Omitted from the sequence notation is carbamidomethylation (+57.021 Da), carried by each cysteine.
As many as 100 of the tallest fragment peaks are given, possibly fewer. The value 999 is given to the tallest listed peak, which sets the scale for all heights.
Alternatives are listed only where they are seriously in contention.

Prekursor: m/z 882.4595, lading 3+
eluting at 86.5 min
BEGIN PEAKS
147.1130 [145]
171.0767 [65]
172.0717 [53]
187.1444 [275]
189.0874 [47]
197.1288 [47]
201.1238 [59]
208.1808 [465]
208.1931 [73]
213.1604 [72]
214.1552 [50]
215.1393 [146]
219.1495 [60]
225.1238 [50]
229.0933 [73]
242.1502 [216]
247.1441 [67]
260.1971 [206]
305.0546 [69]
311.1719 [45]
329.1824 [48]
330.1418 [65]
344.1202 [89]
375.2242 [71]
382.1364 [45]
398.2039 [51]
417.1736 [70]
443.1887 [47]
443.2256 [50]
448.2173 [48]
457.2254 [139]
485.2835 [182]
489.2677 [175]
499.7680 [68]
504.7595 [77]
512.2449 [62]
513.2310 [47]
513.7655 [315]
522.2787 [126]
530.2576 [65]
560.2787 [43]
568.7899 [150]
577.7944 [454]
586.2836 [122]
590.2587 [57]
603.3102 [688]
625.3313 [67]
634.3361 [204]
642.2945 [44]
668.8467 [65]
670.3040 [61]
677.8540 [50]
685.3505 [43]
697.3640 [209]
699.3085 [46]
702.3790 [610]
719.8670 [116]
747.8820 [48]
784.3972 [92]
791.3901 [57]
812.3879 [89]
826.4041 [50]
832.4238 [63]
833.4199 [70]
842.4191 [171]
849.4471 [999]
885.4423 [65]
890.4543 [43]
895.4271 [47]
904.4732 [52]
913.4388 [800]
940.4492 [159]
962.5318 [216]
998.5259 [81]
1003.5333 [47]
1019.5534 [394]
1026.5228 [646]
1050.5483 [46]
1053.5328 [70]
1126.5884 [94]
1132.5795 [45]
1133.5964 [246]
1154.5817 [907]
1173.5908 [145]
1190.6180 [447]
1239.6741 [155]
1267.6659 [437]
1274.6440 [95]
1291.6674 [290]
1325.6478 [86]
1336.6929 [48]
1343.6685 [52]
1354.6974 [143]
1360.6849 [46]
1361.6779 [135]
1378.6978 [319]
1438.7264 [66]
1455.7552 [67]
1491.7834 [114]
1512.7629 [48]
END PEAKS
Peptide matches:
- TLNRPDSELQLSTGNGLFVNNDLK 99%
Mods: none | Chemical formula: C113H185N33O40 | Theoretical neutral mass: 2644.3457 Da | Error: +4.2 ppm | Backbone bonds with an ion: 21 of 23 | Measured neutral mass: 2644.357 Da
Assignments: 147.11 = y1 | 171.08 = internal ST-18 | 172.07 = internal GN | 187.14 = a2 | 189.09 = internal ST | 197.13 = b2-18 | 201.12 = internal LS | 214.16 = internal LQ-28 | 215.14 = b2 | 219.15 = internal FV-28 | 229.09 = internal NN | 242.15 = internal LQ | 247.14 = internal FV | 260.20 = y2 | 311.17 = b3-18 | 329.18 = b3 | 330.14 = internal TGNG | 344.12 = internal NND | 375.22 = y3 | 443.19 = internal VNND | 448.22 = b8-18^2+ | 457.23 = b8^2+ | 485.28 = b4 | 489.27 = y4 | 504.76 = b9-18^2+ | 513.77 = b9^2+ | 568.79 = b10-18^2+ | 577.79 = b10^2+ | 586.28 = y5-17 | 603.31 = y5 | 625.33 = b11-18^2+ | 634.34 = b11^2+ | 668.85 = b12-18^2+ | 670.30 = internal PDSELQ | 677.85 = b12^2+ | 685.35 = y6-17 | 697.36 = b6 | 702.38 = y6 | 719.87 = b13-17^2+ | 747.88 = b14-18^2+ | 784.40 = b7 | 832.42 = y7-17 | 833.42 = b16-18^2+ | 842.42 = b16^2+ | 849.45 = y7 | 885.44 = a8 | 890.45 = b17-17^2+ | 895.43 = b8-18 | 913.44 = b8 | 962.53 = y8 | 998.53 = a9 | 1019.55 = y9 | 1026.52 = b9 | 1126.59 = a10 | 1133.60 = y10 | 1154.58 = b10 | 1173.59 = y11-17 | 1190.62 = y11 | 1239.67 = a11 | 1267.67 = b11 | 1274.64 = y12-17 | 1291.67 = y12 | 1336.69 = b12-18 | 1354.70 = b12 | 1360.68 = y13-18 | 1361.68 = y13-17 | 1378.70 = y13 | 1438.73 = b13-17 | 1455.76 = b13 | 1491.78 = y14 | 1512.76 = b14

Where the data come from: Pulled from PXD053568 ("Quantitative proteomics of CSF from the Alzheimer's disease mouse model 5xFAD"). Organism of origin: Mus musculus. The sample: material: cerebrospinal fluid. The protease used was trypsin. The instrument in this experiment was Q Exactive HF; ions were fragmented by HCD.